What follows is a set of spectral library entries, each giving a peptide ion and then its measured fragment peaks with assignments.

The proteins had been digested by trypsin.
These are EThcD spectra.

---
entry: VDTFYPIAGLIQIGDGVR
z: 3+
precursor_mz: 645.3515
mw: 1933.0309
mz: [159.10, 160.20, 165.11, 170.13, 175.12, 178.32, 178.32, 198.08, 206.08, 254.96, 276.84, 292.55, 333.18, 345.07, 363.70, 366.62, 372.70, 386.23, 429.24, 446.24, 471.74, 474.32, 476.22, 480.25, 490.32, 503.26, 531.35, 533.43, 539.28, 543.33, 592.86, 595.83, 600.32, 616.34, 626.28, 639.35, 639.40, 639.68, 639.82, 640.01, 640.06, 654.88, 655.39, 659.86, 682.17, 707.39, 716.40, 722.94, 723.44, 724.37, 724.88, 736.42, 736.91, 744.40, 807.42, 830.93, 841.75, 845.42, 855.75, 857.48, 860.48, 861.09, 861.42, 880.47, 888.49, 909.04, 909.53, 909.98, 918.49, 938.01, 1077.03, 1078.56, 1174.17, 1201.74, 1212.59, 1262.62, 1283.62, 1291.62, 1292.14, 1335.72, 1348.81, 1349.82, 1404.86, 1407.68, 1455.80, 1461.89, 1462.88, 1505.83, 1575.94, 1602.87, 1603.88, 1620.85, 1621.86, 1677.88, 1775.92, 1776.95]
intensity: [75, 40, 56, 47, 189, 999, 82, 50, 49, 60, 56, 52, 78, 58, 60, 65, 109, 185, 68, 172, 66, 137, 73, 423, 81, 663, 89, 87, 87, 60, 97, 164, 61, 277, 234, 123, 63, 205, 73, 301, 89, 292, 305, 117, 63, 75, 334, 93, 103, 145, 238, 116, 121, 382, 73, 81, 76, 66, 83, 61, 66, 83, 288, 213, 67, 107, 243, 178, 76, 106, 182, 72, 61, 80, 139, 68, 138, 117, 299, 85, 74, 101, 72, 60, 527, 95, 115, 380, 89, 83, 94, 151, 191, 118, 72, 389]
assignment: ["z1", null, null, null, "y1", null, null, null, null, null, null, null, "c3", null, null, null, "y7++", null, "y8++", "y4", null, null, null, "c4", null, "y5", null, null, null, null, null, null, "z6", "y6", "b5", "precursor-H2O+++", null, "precursor-H2O+++ M+1", null, "precursor-H2O+++ M+2", null, "y13++", "y13++ M+1", null, null, null, null, null, null, null, null, "y14++", null, "y7", null, null, null, null, null, "y8", "y16++", null, null, null, null, null, null, "z17++", null, null, null, null, null, null, null, null, null, null, null, "c12", null, null, null, null, "z14", null, null, "c14", null, "z15", "z15+H", "c15", "c15 M+1", "c16", null, "c17"]
Certainty: 85%
Other contenders: VDTFYPIAGLLQIGDGVR (prob. 10%)

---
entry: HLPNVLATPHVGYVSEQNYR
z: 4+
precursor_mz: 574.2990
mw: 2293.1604
mz: [175.12, 178.32, 178.32, 322.16, 337.70, 359.24, 392.19, 398.68, 436.21, 445.21, 452.22, 461.25, 466.25, 493.30, 495.80, 503.81, 516.79, 552.26, 564.75, 565.28, 566.29, 566.54, 566.97, 567.62, 568.28, 568.32, 569.79, 570.04, 570.29, 570.80, 571.05, 578.34, 580.28, 599.35, 609.82, 614.99, 622.34, 627.36, 665.69, 666.87, 671.02, 674.88, 684.69, 688.75, 700.37, 702.39, 709.32, 716.84, 718.37, 723.70, 724.39, 731.34, 731.39, 732.39, 741.37, 773.38, 775.37, 780.34, 782.88, 789.47, 793.43, 795.40, 796.36, 801.94, 805.92, 810.89, 811.39, 813.92, 838.43, 839.42, 841.44, 851.93, 852.42, 859.42, 860.43, 860.94, 862.98, 863.43, 866.46, 867.94, 903.95, 919.97, 923.43, 930.49, 966.48, 967.45, 972.47, 987.51, 988.01, 998.02, 1000.40, 1004.44, 1018.59, 1071.05, 1265.59, 1301.68, 1309.60, 1378.66, 1561.77, 1562.78]
intensity: [34, 250, 169, 37, 57, 36, 53, 65, 40, 34, 31, 33, 35, 54, 34, 79, 33, 120, 143, 50, 85, 98, 32, 74, 49, 60, 73, 143, 96, 999, 245, 48, 31, 39, 37, 31, 32, 42, 72, 154, 39, 212, 36, 32, 60, 100, 31, 52, 49, 31, 63, 61, 41, 72, 169, 53, 36, 30, 51, 32, 31, 33, 45, 45, 37, 53, 81, 34, 84, 106, 84, 44, 216, 65, 84, 110, 41, 121, 65, 41, 159, 68, 110, 134, 51, 106, 82, 123, 244, 61, 41, 183, 36, 34, 32, 32, 38, 34, 37, 59]
assignment: ["y1", null, null, "z2", "b6++", null, null, "y6++", "z3", null, "y3", null, null, null, null, null, null, null, null, null, null, null, null, null, null, null, "precursor-H2O++++", "precursor-NH3++++", "precursor-NH3++++ M+1", null, null, "c5", "y4", null, null, "b17+++", null, "c12++", null, null, null, null, null, null, "b13++", null, "y5", "z12++", null, null, null, null, null, null, null, null, "y13++", "z6", null, null, "b15++", null, "y6", "c15++", null, "y14++", "y14++ M+1", null, null, null, null, null, null, "z15++", null, null, null, null, "c16++", null, null, null, null, "c17++", null, null, null, "c18++", "c18++ M+1", null, null, null, null, "z19++", null, null, null, null, null, null]
Certainty: 99%

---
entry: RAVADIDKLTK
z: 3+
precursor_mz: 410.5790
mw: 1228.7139
mz: [119.41, 136.05, 148.51, 170.66, 178.31, 178.32, 186.91, 247.82, 261.66, 272.50, 299.67, 302.17, 304.16, 313.69, 317.19, 343.22, 344.24, 345.19, 347.20, 352.95, 364.19, 399.71, 400.70, 400.72, 401.21, 403.23, 415.28, 430.28, 436.79, 448.21, 473.32, 486.29, 504.27, 530.30, 541.48, 541.61, 550.82, 643.38, 646.34, 685.36, 691.31, 692.32, 701.43, 714.40, 744.39, 758.41, 802.39, 803.39, 806.06, 816.45, 819.42, 820.42, 821.39, 882.15, 886.51, 887.50, 1070.59]
intensity: [54, 53, 216, 64, 351, 866, 72, 66, 66, 76, 104, 122, 208, 74, 103, 74, 90, 105, 102, 72, 107, 181, 471, 138, 999, 105, 197, 133, 92, 88, 85, 85, 178, 80, 83, 80, 95, 141, 79, 131, 100, 101, 81, 86, 111, 192, 250, 759, 83, 179, 231, 388, 148, 87, 116, 120, 141]
assignment: [null, null, null, null, null, null, null, null, null, null, null, null, null, "b6++", null, null, "c3", null, null, null, null, null, null, null, null, null, "c4", null, null, null, "z4", null, null, "c5", null, null, "c10++", "c6", null, null, null, null, "z6", null, null, "c7", null, null, null, "z7", null, null, null, null, "c8", "z8", null]
Certainty: 99%